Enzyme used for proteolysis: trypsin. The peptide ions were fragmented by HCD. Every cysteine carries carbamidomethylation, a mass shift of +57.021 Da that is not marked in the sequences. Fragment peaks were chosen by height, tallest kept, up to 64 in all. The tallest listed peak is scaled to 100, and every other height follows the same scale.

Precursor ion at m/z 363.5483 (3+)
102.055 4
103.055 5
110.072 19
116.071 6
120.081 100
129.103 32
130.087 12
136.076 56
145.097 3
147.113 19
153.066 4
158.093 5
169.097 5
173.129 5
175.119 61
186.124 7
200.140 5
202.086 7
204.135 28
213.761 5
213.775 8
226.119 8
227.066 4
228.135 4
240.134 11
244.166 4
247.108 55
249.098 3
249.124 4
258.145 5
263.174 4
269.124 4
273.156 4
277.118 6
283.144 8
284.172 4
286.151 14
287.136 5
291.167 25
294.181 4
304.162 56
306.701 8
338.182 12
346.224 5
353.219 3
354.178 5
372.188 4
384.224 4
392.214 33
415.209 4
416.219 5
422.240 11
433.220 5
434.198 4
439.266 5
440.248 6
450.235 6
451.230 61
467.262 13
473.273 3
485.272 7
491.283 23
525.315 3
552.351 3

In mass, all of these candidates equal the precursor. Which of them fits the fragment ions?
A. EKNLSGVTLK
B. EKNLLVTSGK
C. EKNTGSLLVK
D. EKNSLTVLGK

B: EKNLLVTSGK.

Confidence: very high, 99%
Annotation:
a1+	102.055
y1-H2O+	129.103
y1-NH3+	130.087
y1+	147.113
y2-H2O+	186.124
y2+	204.135
b2-H2O+	240.134
b2+	258.145
y3-H2O+	273.156
y3+	291.167
b3-H2O+	354.178
b3+	372.188
y4+	392.214
b4-H2O+	467.262
y5-H2O+	473.273
b4+	485.272
y5+	491.283